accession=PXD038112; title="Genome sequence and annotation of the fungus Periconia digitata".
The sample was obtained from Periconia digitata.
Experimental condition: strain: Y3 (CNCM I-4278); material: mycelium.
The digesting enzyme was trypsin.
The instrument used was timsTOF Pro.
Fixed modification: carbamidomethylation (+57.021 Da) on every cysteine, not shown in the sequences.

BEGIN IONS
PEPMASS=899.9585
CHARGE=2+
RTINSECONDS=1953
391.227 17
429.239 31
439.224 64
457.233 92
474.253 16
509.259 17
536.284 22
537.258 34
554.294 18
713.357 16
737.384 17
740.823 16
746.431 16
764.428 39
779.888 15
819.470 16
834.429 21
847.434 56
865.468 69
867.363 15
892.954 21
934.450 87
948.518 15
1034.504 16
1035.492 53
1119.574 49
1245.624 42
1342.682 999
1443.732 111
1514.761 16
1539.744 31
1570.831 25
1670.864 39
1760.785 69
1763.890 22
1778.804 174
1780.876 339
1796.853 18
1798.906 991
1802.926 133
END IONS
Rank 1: AGLNTPPLTSEDLSDLR
Confidence in the match: 90%
Competing matches: nothing close
Chemical formula: C76H127N21O29 | Monoisotopic mass: 1797.9109 Da | Error: -4.7 ppm | Intensity explained: 71% | Backbone bonds with an ion: 6 of 16 | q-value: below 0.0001 | Protein match: AMP-dependent synthetase/ligase domain-containing protein (PDIGIT_LOCUS3020, A0A9W4XFN7) | Neutral mass: 1797.902 Da
Assigned peaks: y8 at 934.450, y9 at 1035.492, y11 at 1245.624, y12 at 1342.682, y13 at 1443.732, y15 at 1670.864, b5 at 457.233, b6 at 554.294, b8 at 764.428, b9 at 865.468, y13-H2O 2+ at 713.357, y14-H2O at 1539.744, b5-H2O at 439.224, b6-H2O at 536.284, b6-NH3 at 537.258, b8-H2O at 746.431, p at 1798.906